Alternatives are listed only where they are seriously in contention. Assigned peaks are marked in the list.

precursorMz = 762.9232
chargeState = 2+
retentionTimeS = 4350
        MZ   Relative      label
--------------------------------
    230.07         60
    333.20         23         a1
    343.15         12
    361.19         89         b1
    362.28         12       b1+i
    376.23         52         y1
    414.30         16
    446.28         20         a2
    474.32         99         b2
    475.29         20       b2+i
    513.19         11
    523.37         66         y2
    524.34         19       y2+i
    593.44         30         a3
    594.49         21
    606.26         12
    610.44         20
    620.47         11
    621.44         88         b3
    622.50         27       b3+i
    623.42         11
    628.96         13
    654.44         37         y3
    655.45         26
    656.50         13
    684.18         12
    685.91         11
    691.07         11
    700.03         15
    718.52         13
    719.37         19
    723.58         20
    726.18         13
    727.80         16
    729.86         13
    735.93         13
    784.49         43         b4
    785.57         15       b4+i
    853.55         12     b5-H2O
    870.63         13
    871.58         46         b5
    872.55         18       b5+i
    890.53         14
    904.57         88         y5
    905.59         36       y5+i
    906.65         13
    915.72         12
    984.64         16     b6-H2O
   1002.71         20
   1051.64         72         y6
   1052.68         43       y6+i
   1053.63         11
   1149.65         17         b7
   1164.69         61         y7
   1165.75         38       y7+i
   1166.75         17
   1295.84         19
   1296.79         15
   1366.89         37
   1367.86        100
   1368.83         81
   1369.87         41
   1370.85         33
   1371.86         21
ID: [TMT6plex]-MLFYSMFK[TMT6plex], probability 0.99
Chemical formula: C68[13C]8H115N11[15N]2O15S2
Monoisotopic mass: 1523.8286 Da
Precursor error: +2.1 ppm
Cleavages seen: 7 of 7
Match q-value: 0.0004
Protein match: Sm domain-containing protein (PECAL_6P09120, A0A8J2SX90)
Position in protein: 1-8
Organism: Pelagomonas calceolata

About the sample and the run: The sample was obtained from Pelagomonas calceolata. The study examines how the marine pelagophyte Pelagomonas calceolata acclimates to combined iron and light limitation. Cultures grown at high or low light and iron replete, deplete, or iron-resupplied were sampled at day and night for TMT-labelled proteomics, pooled into five TMT 10-plex sets with internal reference channels and fractionated by high-pH chromatography. The sample: strain: CCMP1756; material: cells; medium: Aquil synthetic seawater; mixed conditions: iron replete, deplete and resupply at high and low light, day and night, plus pooled reference; fraction: 9. Proteins were cut into peptides with trypsin. Run on LTQ Orbitrap Velos, fragmented with CID. MS2 resolution: low (0.5 m/z tolerance).